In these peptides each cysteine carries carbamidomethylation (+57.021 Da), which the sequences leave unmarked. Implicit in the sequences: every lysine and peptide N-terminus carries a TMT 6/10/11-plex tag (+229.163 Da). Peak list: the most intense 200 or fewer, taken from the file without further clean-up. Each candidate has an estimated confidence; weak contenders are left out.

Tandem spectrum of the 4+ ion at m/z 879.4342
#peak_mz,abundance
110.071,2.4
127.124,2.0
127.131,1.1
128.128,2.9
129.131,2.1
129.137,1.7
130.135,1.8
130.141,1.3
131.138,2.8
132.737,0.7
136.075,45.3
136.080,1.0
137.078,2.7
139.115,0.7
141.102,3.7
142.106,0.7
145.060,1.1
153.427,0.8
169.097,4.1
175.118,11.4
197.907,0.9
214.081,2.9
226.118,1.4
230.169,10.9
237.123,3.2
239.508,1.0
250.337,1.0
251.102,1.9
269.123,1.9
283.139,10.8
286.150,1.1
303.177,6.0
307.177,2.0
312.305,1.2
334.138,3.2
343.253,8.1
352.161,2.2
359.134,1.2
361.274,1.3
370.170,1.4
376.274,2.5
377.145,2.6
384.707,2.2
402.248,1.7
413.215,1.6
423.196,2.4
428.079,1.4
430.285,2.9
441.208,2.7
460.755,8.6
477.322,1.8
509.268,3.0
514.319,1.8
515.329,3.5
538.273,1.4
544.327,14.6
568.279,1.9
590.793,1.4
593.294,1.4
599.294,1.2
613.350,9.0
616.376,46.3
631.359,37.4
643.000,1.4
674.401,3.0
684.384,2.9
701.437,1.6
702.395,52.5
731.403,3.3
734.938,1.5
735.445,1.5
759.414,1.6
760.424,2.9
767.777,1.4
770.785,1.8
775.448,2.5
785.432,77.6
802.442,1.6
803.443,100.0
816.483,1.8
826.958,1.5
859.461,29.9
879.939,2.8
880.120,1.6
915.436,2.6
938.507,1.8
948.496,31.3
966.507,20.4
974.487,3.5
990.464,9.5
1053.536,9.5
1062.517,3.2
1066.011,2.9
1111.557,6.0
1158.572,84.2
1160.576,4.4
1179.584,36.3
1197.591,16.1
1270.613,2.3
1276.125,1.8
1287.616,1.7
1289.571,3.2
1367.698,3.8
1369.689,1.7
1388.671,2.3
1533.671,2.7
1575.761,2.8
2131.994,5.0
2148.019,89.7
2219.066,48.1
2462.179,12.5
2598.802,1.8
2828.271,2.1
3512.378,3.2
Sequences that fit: no confident match
Measured neutral mass: 3513.708 Da

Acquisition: The sample comes from Homo sapiens. The sample: strain: hiPSC-derived retinal pigment epithelium (from IMR-90 fibroblast iPSCs); material: cells. Digestion enzyme: trypsin. These spectra were measured on Q Exactive. Fragment peaks have been charge-reduced to 1+ wherever their charge could be determined.